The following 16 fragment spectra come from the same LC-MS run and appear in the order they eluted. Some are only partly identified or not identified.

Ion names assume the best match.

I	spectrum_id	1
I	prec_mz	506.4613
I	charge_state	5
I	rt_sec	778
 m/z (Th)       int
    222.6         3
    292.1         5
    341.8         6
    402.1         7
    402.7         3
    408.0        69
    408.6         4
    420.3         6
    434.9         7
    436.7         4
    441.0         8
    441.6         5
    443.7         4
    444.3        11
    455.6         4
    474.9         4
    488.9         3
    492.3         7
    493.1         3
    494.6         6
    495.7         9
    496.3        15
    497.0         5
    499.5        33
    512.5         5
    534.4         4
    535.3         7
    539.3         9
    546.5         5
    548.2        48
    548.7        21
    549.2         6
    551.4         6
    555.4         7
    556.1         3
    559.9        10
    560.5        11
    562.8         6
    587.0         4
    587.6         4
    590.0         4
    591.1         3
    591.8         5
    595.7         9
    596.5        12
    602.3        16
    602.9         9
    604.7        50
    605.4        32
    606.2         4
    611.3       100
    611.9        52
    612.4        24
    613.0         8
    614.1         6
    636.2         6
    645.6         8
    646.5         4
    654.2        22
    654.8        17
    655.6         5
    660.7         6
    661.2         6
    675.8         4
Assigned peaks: 292.1 (b2) | 408.0 (y12 3+) | 444.3 (y4) | 548.2 (b10 2+ or b15 3+) | 604.7 (b11 2+) | 611.3 (y12 2+)
Putative peptide: YQGHHTDANALVPTHGGTVKPTAR 0.95
Precursor mass error: +0.8 ppm
Protein match: Probable anaerobic glycerol-3-phosphate dehydrogenase subunit B (glpB, Q9HNS3)
Organism: Halobacterium salinarum

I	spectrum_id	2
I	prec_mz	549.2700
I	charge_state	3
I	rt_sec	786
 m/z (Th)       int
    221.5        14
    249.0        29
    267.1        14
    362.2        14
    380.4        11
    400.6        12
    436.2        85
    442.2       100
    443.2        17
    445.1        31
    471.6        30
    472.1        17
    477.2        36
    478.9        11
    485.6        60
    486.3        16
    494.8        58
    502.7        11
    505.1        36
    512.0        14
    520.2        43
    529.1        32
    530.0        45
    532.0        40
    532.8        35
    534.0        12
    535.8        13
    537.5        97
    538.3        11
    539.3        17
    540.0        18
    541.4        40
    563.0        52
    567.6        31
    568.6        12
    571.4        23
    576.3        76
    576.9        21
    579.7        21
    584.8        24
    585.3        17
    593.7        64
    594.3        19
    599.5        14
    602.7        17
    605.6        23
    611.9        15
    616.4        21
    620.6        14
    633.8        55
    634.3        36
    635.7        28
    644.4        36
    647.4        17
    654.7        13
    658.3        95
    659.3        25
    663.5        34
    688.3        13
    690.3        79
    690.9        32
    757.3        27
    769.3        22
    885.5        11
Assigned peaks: 249.0 (b2-H2O) | 267.1 (b2) | 362.2 (b3-H2O) | 442.2 (y4) | 445.1 (b8 2+) | 494.8 (b9 2+) | 512.0 (y10 2+) | 571.4 (y5) | 576.3 (y11 2+) | 602.7 (b11 2+) | 633.8 (y12 2+) | 658.3 (y6) | 659.3 (y6 iso1) | 690.3 (y13 2+) | 757.3 (y7) | 885.5 (y9)
Putative peptide: EHLDEHGAVSEPVAR 0.95
Precursor mass error: +1.6 ppm
Protein match: Nicotinamide mononucleotide deamidase (VNG_0368C, Q9HS77)
Organism: Halobacterium salinarum

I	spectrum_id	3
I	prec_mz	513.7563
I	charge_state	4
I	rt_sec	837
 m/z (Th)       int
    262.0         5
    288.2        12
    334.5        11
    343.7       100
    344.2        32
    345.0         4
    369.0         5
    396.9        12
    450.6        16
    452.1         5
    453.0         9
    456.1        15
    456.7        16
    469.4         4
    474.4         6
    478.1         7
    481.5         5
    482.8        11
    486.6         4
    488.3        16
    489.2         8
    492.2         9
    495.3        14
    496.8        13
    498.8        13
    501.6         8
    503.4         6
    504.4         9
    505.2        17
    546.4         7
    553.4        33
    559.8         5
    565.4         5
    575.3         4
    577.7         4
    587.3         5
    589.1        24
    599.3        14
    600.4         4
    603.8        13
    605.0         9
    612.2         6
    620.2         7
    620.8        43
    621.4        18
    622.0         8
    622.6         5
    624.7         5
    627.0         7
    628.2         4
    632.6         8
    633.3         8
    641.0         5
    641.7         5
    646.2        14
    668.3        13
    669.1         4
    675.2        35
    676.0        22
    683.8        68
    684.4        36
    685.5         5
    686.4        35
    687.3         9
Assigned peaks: no assignments
Putative peptide: no reliable match

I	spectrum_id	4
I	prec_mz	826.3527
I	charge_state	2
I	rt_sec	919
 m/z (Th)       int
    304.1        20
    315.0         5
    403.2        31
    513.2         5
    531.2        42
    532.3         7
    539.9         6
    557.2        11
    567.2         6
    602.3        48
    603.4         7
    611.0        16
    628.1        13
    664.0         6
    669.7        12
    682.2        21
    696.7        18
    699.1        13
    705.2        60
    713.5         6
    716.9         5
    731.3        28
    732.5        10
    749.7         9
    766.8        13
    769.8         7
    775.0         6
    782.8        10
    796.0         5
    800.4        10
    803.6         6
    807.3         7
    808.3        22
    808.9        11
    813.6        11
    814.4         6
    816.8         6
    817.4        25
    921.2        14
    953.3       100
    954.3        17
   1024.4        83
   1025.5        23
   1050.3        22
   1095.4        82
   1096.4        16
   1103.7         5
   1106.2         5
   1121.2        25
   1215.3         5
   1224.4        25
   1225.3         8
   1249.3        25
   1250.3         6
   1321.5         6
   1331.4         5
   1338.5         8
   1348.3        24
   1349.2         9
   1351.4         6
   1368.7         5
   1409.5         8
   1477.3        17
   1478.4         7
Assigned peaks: no assignments
Putative peptide: not identified

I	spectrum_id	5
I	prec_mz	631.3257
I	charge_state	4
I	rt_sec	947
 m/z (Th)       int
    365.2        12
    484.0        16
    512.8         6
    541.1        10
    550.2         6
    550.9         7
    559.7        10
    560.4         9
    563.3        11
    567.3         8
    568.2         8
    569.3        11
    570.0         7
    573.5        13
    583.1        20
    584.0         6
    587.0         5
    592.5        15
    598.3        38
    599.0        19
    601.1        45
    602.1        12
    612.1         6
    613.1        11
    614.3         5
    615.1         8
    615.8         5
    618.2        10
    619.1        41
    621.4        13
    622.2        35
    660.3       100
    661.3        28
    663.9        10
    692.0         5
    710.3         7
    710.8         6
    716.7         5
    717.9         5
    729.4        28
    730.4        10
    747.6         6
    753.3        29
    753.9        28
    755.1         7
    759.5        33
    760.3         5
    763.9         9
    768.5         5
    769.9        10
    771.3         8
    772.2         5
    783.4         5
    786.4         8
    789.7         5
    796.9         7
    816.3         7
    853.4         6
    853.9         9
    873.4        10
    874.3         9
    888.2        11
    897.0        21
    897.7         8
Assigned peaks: no assignments
Putative peptide: none found

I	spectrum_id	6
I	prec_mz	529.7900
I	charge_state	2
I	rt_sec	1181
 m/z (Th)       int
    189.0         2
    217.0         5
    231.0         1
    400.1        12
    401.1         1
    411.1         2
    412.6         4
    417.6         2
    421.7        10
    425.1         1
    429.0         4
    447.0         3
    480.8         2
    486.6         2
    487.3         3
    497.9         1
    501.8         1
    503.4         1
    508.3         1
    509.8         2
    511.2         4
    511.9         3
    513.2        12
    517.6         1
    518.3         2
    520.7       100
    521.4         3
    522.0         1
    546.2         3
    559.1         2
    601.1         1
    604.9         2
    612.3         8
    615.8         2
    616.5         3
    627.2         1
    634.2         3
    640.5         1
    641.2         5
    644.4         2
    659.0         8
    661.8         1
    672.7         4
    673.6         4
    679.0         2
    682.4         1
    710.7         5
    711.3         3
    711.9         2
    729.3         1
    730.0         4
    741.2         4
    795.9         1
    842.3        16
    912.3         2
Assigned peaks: 189.0 (a2) | 217.0 (b2) | 400.1 (y4) | 401.1 (y4 iso1) | 412.6 (y8-H2O 2+) | 421.7 (y8 2+) | 429.0 (b4-H2O) | 447.0 (b4) | 513.2 (y5) | 520.7 (parent-H2O 2+) | 546.2 (b5) | 612.3 (y6) | 641.2 (b6-H2O) | 741.2 (y7) | 842.3 (y8) | 912.3 (b9)
Putative peptide: SETEVLPGVK 0.95
Precursor mass error: -0.1 ppm
Protein match: Iron-sulfur cluster carrier protein (mrp, Q9HQJ7)
Organism: Halobacterium salinarum

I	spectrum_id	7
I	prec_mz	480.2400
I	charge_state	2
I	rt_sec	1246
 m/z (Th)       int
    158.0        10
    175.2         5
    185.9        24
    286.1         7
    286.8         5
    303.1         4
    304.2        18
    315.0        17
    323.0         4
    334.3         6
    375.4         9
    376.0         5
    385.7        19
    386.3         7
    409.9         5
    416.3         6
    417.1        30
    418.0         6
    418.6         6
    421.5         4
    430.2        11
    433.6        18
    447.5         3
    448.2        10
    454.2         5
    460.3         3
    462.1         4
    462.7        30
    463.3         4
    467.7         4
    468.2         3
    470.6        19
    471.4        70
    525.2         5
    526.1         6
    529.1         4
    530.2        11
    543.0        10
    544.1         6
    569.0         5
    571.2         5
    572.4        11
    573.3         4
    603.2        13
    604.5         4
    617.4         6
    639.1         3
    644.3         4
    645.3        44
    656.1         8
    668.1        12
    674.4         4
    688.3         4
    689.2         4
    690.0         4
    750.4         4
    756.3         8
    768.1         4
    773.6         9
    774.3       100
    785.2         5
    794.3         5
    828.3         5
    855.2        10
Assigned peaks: 158.0 (a2 or y1-NH3) | 175.2 (y1) | 185.9 (b2) | 286.1 (y2-H2O) | 304.2 (y2) | 315.0 (b3) | 417.1 (y3) | 418.0 (y3 iso1) | 430.2 (b4) | 471.4 (parent-H2O 2+) | 525.2 (b5-H2O) | 526.1 (b5-NH3) | 530.2 (y4) | 543.0 (b5) | 645.3 (y5) | 656.1 (b6) | 756.3 (y6-H2O) | 768.1 (b7-NH3) | 774.3 (y6) | 785.2 (b7) | 828.3 (y7-NH3)
Putative peptide: NAEDLLER 0.80

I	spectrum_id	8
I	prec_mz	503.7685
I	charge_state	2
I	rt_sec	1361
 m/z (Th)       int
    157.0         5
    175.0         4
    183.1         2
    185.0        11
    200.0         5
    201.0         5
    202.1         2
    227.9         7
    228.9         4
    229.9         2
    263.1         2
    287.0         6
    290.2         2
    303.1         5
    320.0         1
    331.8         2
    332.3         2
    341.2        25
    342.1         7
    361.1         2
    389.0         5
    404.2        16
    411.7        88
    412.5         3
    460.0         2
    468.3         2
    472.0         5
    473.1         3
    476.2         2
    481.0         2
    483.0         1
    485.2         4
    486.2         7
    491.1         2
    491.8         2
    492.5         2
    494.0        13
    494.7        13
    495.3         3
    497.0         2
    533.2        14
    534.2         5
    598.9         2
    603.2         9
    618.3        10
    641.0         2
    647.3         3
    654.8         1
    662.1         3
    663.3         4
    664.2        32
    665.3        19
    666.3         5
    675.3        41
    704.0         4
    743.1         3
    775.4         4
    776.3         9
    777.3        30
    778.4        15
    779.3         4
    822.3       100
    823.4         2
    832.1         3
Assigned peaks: 175.0 (y1) | 185.0 (b2) | 303.1 (y2) | 389.0 (b4) | 404.2 (y3) | 411.7 (y7 2+) | 485.2 (y4-H2O) | 494.7 (parent-H2O 2+) | 603.2 (b6) | 618.3 (y5) | 675.3 (y6) | 822.3 (y7) | 823.4 (y7 iso1)
Putative peptide: AIFGDVTQR 0.95
Precursor mass error: -1.9 ppm
Protein match: UspA domain-containing protein (VNG_0743H, Q9HRD8)
Organism: Halobacterium salinarum

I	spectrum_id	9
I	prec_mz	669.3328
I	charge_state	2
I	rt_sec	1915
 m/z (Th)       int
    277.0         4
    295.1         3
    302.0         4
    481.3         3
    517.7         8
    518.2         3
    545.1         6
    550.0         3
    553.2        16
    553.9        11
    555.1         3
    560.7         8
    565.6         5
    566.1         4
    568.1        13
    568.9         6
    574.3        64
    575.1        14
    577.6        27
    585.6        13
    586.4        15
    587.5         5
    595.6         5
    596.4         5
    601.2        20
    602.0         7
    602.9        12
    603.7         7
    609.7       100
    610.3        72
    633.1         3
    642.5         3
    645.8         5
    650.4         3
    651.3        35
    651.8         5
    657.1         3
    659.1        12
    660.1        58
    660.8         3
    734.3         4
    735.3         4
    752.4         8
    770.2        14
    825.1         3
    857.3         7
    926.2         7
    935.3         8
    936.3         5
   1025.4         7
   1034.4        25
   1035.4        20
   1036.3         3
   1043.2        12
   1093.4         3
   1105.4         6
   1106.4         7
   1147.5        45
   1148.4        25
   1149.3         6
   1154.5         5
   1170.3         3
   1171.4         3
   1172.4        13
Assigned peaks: no assignments
Putative peptide: no peptide assigned

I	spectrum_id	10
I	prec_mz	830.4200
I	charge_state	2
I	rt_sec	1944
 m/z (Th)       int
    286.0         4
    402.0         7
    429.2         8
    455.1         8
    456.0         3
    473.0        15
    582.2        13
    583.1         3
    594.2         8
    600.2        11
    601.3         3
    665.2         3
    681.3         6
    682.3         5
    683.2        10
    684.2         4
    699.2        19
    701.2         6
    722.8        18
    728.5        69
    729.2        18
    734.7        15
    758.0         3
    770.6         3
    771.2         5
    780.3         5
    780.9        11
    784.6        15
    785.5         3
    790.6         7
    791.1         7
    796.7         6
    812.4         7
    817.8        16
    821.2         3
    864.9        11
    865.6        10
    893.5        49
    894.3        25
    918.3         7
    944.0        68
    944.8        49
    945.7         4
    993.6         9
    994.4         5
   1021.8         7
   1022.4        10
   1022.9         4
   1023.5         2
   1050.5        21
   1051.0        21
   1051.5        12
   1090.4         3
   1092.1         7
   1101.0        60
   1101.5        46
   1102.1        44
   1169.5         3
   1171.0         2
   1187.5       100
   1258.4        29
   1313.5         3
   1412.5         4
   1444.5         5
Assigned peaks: 402.0 (b3) | 429.2 (y4-NH3) | 455.1 (b4-H2O) | 473.0 (b4) | 594.2 (y11 2+) | 722.8 (y13 2+) | 918.3 (y8) | 1090.4 (y10) | 1169.5 (y11-H2O) | 1187.5 (y11) | 1258.4 (y12) | 1313.5 (b12) | 1412.5 (b13) | 1444.5 (y13)
Putative peptide: NTWAPTADDLEVVTK 0.45

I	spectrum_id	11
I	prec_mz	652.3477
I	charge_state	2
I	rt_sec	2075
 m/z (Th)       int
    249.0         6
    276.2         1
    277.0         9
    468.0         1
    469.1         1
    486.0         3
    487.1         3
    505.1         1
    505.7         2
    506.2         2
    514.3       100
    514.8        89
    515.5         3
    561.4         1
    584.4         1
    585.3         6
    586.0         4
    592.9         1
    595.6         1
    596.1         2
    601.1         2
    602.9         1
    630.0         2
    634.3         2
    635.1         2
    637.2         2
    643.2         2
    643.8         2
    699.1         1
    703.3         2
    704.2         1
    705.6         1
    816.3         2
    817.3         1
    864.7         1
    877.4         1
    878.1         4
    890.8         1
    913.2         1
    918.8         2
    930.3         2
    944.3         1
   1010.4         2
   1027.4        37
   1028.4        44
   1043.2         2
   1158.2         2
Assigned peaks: 249.0 (a2) | 277.0 (b2) | 514.3 (y9 2+) | 596.1 (y10 2+) | 643.2 (parent-H2O 2+) | 1027.4 (y9) | 1043.2 (b9)
Putative peptide: LYPNLDDLVNK 0.95
Precursor mass error: -0.9 ppm
Protein match: PadR family transcription regulator RosR (rosR, Q9HSF4)
Organism: Halobacterium salinarum

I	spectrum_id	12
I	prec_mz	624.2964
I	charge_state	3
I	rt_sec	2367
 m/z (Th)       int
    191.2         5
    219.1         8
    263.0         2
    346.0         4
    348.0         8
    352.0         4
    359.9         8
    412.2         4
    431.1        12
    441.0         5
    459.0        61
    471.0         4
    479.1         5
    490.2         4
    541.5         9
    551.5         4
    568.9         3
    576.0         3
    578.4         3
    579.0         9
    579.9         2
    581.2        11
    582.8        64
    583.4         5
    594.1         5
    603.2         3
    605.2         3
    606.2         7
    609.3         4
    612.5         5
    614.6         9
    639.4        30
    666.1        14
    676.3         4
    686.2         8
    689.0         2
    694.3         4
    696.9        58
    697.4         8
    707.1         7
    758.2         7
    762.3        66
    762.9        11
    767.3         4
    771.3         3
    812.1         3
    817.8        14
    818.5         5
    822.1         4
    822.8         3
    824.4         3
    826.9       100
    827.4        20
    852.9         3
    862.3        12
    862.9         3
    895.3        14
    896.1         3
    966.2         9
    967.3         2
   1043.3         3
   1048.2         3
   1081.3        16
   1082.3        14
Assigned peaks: 219.1 (b2) | 348.0 (b3) | 459.0 (b8-H2O 2+ or y12-H2O 3+) | 479.1 (b4) | 582.8 (y10 2+) | 594.1 (b5) | 639.4 (y11 2+) | 686.2 (y6) | 696.9 (y12 2+) | 707.1 (b6) | 762.3 (y13 2+) | 817.8 (y14-H2O 2+) | 826.9 (y14 2+) | 862.3 (y15 2+)
Putative peptide: FAEMDLPMLHPDDIAR 0.95
Precursor mass error: -4.3 ppm
Protein match: Oxidoreductase (yusZ1, Q9HSR4)
Organism: Halobacterium salinarum

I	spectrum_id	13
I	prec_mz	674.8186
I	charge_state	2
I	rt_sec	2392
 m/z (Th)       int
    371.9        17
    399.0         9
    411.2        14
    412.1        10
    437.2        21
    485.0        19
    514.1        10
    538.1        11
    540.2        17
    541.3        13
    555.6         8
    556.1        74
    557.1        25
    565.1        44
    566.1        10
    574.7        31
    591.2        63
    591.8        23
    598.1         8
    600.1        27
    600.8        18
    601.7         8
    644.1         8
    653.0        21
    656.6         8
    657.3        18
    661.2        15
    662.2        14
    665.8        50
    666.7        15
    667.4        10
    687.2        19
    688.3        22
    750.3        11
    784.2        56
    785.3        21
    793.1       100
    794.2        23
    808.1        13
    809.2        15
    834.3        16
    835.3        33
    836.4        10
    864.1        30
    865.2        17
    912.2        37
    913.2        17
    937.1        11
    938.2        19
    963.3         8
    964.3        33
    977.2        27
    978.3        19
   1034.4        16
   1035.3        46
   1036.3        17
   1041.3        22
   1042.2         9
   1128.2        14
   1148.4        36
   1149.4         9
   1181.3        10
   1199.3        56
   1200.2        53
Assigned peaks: no assignments
Putative peptide: no reliable match

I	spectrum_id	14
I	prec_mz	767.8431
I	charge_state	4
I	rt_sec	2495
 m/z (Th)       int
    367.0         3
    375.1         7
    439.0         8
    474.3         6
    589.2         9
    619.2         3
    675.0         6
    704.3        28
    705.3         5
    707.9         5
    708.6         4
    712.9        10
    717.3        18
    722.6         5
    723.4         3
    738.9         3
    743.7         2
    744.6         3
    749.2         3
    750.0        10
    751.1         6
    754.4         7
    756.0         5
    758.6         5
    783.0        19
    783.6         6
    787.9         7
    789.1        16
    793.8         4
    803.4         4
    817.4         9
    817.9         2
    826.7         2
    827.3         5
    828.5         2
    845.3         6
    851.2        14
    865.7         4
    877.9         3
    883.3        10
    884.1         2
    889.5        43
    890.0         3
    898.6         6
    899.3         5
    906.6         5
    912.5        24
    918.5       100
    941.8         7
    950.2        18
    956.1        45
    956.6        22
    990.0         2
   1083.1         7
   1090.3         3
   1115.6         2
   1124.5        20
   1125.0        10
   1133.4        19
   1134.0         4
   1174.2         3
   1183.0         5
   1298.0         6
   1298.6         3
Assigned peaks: 375.1 (y3) | 474.3 (y4) | 589.2 (y5) | 619.2 (b6) | 704.3 (y6) | 705.3 (y6 iso1) | 789.1 (b22 3+) | 803.4 (y7) | 817.4 (y22 3+) | 851.2 (y23 3+) | 889.5 (y24 3+) | 912.5 (y25-H2O 3+) | 918.5 (y25 3+) | 950.2 (y26-H2O 3+) | 956.1 (y26 3+) | 990.0 (b18 2+) | 1083.1 (b20 2+) | 1090.3 (y10) | 1124.5 (b21-H2O 2+) | 1133.4 (b21 2+) | 1183.0 (b22 2+) | 1298.0 (b24 2+) | 1298.6 (b12)
Putative peptide: SDLSDTAQEVHDDLSEHVDATVDDVEAR 0.98
Precursor mass error: -1.9 ppm

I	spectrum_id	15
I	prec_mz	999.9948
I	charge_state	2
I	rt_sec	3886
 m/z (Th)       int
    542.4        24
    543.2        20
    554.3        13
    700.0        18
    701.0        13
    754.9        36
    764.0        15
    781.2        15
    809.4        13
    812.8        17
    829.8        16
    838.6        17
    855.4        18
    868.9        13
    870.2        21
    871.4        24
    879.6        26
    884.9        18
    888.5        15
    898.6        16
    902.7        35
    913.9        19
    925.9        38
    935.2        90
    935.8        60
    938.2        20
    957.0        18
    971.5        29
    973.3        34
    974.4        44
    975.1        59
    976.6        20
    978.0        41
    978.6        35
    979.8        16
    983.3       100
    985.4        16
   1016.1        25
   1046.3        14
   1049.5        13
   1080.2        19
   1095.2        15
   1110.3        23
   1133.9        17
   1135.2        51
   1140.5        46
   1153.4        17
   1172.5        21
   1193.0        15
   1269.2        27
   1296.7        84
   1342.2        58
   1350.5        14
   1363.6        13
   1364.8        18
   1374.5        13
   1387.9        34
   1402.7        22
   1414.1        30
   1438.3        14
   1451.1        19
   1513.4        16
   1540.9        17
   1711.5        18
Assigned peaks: no assignments
Putative peptide: none found

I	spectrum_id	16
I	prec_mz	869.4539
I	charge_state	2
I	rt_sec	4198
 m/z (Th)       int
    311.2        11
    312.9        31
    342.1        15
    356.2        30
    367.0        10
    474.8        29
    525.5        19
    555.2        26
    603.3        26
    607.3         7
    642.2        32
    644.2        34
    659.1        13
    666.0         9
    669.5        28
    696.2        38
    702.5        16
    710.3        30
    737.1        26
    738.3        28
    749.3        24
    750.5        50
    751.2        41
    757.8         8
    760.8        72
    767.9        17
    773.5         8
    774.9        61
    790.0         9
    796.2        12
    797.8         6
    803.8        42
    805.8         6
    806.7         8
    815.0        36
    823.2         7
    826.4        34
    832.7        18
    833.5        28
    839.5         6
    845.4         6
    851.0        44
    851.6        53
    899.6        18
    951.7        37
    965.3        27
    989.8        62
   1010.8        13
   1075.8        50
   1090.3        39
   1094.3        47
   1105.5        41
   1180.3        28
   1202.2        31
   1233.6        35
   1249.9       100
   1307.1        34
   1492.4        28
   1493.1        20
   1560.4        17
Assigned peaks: no assignments
Putative peptide: no confident match

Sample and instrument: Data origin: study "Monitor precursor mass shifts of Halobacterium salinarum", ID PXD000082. The study covers Halobacterium salinarum and Homo sapiens. Experimental condition: strain: NRC-1; material: gas vesicle-depleted cell lysate; medium: complex Halobacterium medium with trace metals (CM+). Digestion enzyme: trypsin. MS2 spectra: CID, acquired on LTQ Orbitrap. Fragments were measured at unit resolution, so match them within 0.5 m/z.